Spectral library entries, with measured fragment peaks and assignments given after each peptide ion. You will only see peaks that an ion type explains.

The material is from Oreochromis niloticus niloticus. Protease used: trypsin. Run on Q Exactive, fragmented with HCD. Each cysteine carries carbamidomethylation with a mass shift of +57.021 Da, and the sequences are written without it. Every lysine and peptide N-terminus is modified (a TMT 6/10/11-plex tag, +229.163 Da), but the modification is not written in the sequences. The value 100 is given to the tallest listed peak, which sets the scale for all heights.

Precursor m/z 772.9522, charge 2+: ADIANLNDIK
(230.170,100%)[intact tag]  (273.212,7%)[a1]  (301.207,8%)[b1]
(376.276,38%)[y1]  (416.234,36%)[b2]  (489.360,29%)[y2]
(529.318,11%)[b3]  (600.354,10%)[b4]  (604.390,3%)[y3]
(714.399,10%)[b5]  (718.427,5%)[y4]  (764.442,5%)[precursor-NH3++]
(827.479,3%)[b6]  (831.511,3%)[y5]  (941.527,4%)[b7]
(945.557,5%)[y6]  (1016.589,4%)[y7]  (1056.550,15%)[b8]
(1129.674,5%)[y8]  (1244.699,3%)[y9]
Certainty: very high

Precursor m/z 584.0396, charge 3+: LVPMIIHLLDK
(110.071,100%)[H immonium]  (197.128,2%)[int VP]  (223.155,10%)[int IH-CO]
(229.101,3%)[int PM]  (230.170,29%)[intact tag]  (251.150,13%)[int IH]
(315.259,5%)[a1]  (342.184,2%)[int PMI]  (343.254,16%)[b1]
(364.234,2%)[int IIH]  (376.275,42%)[y1]  (414.327,3%)[a2]
(427.767,6%)[y5++]  (442.322,34%)[b2]  (491.302,15%)[y2]
(517.326,3%)[b7++]  (539.375,2%)[b3]  (604.386,29%)[y3]
(642.420,4%)[a4]  (670.416,28%)[b4]  (705.414,17%)[int PMIIHL]
(717.471,20%)[y4]  (755.504,6%)[a5]  (783.499,26%)[b5]
(854.529,7%)[y5]  (896.583,17%)[b6]
Certainty: very high

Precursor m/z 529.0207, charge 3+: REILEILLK
(102.055,14%)[E immonium]  (193.639,4%)[b1++]  (230.170,78%)[intact tag]
(258.160,21%)[b2++]  (314.702,9%)[b3++]  (371.243,13%)[b4++]
(376.275,100%)[y1]  (435.766,85%)[b5++]  (489.360,75%)[y2]
(492.308,18%)[b6++]  (548.850,20%)[b7++]  (602.444,31%)[y3]
(611.372,13%)[b3-NH3]  (715.527,13%)[y4]  (724.451,7%)[b4-NH3]
(842.527,8%)[a5]  (853.495,11%)[b5-NH3]  (870.523,29%)[b5]
(983.612,13%)[b6]  (1096.689,4%)[b7]
Certainty: very high

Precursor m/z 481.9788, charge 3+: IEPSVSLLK
(102.056,6%)[E immonium]  (169.098,4%)[int SV-H2O]  (173.129,23%)[int SL-CO]
(187.108,3%)[int SV]  (201.124,7%)[int SL]  (230.171,35%)[intact tag]
(315.260,6%)[a1]  (343.255,14%)[b1]  (376.277,100%)[y1]
(444.303,6%)[a2]  (472.298,44%)[b2]  (489.361,81%)[y2]
(569.352,4%)[b3]  (602.446,11%)[y3]  (628.387,8%)[a4]
(638.373,28%)[b4-H2O]  (656.384,34%)[b4]  (689.478,16%)[y4]
(727.458,6%)[a5]  (755.452,11%)[b5]  (824.473,19%)[b6-H2O]
(842.484,12%)[b6]
Certainty: very high